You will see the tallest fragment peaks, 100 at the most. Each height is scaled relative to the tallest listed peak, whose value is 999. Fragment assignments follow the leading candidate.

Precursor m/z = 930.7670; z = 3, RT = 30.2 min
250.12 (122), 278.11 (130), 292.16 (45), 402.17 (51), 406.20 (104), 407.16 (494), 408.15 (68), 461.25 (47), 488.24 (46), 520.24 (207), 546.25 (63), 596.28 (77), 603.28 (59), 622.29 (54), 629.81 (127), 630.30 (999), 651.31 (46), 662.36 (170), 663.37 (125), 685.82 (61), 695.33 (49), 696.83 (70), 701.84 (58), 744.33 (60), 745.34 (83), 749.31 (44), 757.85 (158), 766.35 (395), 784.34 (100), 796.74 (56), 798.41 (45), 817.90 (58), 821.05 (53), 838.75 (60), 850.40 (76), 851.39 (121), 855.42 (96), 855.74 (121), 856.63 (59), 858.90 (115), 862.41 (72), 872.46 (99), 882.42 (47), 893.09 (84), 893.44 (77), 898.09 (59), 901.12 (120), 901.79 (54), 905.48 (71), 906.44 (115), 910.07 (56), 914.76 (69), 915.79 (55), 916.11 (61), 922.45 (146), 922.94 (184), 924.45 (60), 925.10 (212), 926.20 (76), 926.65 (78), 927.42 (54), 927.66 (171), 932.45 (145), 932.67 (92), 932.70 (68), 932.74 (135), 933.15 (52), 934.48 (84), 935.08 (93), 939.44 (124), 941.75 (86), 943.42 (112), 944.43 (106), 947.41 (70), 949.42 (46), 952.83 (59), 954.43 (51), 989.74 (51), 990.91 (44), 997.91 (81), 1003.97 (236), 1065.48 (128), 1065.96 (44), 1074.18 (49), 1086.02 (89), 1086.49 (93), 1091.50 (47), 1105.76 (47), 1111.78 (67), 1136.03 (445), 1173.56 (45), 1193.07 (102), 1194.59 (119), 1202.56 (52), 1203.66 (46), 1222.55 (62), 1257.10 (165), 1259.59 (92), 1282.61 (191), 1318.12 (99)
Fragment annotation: 630.30: y10^2 | 757.85: b13-NH3^2 | 766.35: b13^2 | 924.45: b8-NH3 | 925.10: precursor-NH3^3 | 944.43: b16^2 | 1259.59: y10
Match: DRNHASIFM[Oxidation]WSIGNEIPEQWSEK
Estimated confidence: 0.35
Lower-ranked matches: NYEITYYKPETEPANANEPNYIR with an M+1 precursor, 0.20
The evidence is split between these peptides.
Neutral mass: 2789.279 Da

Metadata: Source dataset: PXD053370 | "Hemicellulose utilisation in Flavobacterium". Species of origin: Flavobacterium sp. F52. The peptides come from proteins digested with trypsin. MS/MS acquired on Orbitrap Fusion.